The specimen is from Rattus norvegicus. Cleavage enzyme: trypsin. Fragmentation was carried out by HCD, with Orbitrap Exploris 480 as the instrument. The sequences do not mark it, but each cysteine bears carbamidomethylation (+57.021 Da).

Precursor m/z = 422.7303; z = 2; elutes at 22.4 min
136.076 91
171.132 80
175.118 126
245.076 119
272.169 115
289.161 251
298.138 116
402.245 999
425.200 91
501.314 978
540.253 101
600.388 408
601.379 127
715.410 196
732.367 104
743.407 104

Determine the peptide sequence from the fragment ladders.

The neutral mass of the precursor (m/z 422.7303, 2+) is 843.446 Da.

For the y series, read from the C-terminus and start from water plus a proton (19.018):
y1 175.118: +156.100 = R
y2 289.161: +114.043 = N
y3 402.245: +113.084 = L/I
y4 501.314: +99.069 = V
y5 600.388: +99.074 = V
y6 715.410: +115.022 = D
How far from the last y ion to MH+? 129.04 = E

The assignment is EDVVLNR, and calculation gives its mass as 843.445 Da. Telling L from I takes more than these masses.

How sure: confident, 99%
Fragment annotation: {"y1": 175.12, "b2": 245.08, "y2": 289.16, "y3": 402.25, "b4-H2O": 425.20, "y4": 501.31, "y5": 600.39, "y6": 715.41}